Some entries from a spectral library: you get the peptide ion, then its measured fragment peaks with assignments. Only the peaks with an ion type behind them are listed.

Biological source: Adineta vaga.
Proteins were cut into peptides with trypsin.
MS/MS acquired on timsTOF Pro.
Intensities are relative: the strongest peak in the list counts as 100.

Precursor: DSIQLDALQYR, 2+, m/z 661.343
298.140;27 b3-H2O
316.154;6 b3
338.187;5 y2
444.209;15 b4
449.215;6 y3-NH3
466.244;15 y3
494.761;8 y8-H2O++
495.263;17 y8-NH3++
540.269;9 b5-NH3
557.295;11 b5
579.321;26 y4
650.362;44 y5
654.313;12 b6-H2O
726.330;5 b7-NH3
765.390;100 y6
878.473;89 y7
989.503;21 y8-NH3
1006.532;48 y8
How sure: 0.99

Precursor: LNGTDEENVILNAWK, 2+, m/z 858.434
228.136;9 b2
333.193;31 y2
369.174;9 b4-NH3
404.230;14 y3
501.229;33 b5
518.273;73 y4
630.271;14 b6
631.358;100 y5
731.326;9 a7
742.291;11 b7-NH3
744.437;71 y6
744.874;24 y13++
759.314;14 b7
801.893;17 y14++
802.390;18 y14++ isotope
843.513;23 y7
849.429;52 prec-H2O++
849.928;90 prec-NH3++
954.426;11 b9-H2O
955.408;21 b9-NH3
957.549;36 y8
972.429;31 b9
1068.488;11 b10-NH3
1085.509;31 b10
1086.599;19 y9
1215.636;10 y10
1330.673;13 y11
How sure: 0.99